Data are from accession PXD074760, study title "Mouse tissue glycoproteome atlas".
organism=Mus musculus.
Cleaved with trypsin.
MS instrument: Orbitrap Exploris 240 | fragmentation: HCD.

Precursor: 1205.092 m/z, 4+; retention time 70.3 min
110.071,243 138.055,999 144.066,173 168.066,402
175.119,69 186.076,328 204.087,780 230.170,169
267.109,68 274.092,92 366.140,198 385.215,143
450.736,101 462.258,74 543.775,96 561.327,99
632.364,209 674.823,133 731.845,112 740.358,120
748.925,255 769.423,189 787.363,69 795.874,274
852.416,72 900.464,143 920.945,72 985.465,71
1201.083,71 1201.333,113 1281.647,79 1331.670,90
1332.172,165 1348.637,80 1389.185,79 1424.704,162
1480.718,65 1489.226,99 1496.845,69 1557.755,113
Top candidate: [TMT6plex]-MTVAHMWFDNQIHEADTTENQSGVSFDK[TMT6plex]TSATWFALSR [highly likely]
Modifications: a TMT 6/10/11-plex tag on the N-terminus and a TMT 6/10/11-plex tag on K28; Matched intensity: 52%; Neutral mass: 4816.339 Da; Residues the ladder does not order: M1-T2, F8-D9, T17-D27, K28-S37
Annotation: imm. H = 110.071; y1 = 175.119; cleaved tag = 230.170; int. HE = 267.109; b5 2+ = 385.215; b6 2+ = 450.736; b2 = 462.258; b7 2+ = 543.775; b3 = 561.327; b4 = 632.364; b9 2+ = 674.823; b10 2+ = 731.845; y11 2+ = 748.925; b5 = 769.423; b11-NH3 2+ = 787.363; b11 2+ = 795.874; b12 2+ = 852.416; b6 = 900.464; b13 2+ = 920.945; b14 2+ = 985.465; y22 2+ = 1331.670; y22 2+ isotope = 1332.172; b9 = 1348.637; y23 2+ = 1389.185; y24 2+ = 1424.704; y25-NH3 2+ = 1480.718; y25 2+ = 1489.226; y11 = 1496.845; y26 2+ = 1557.755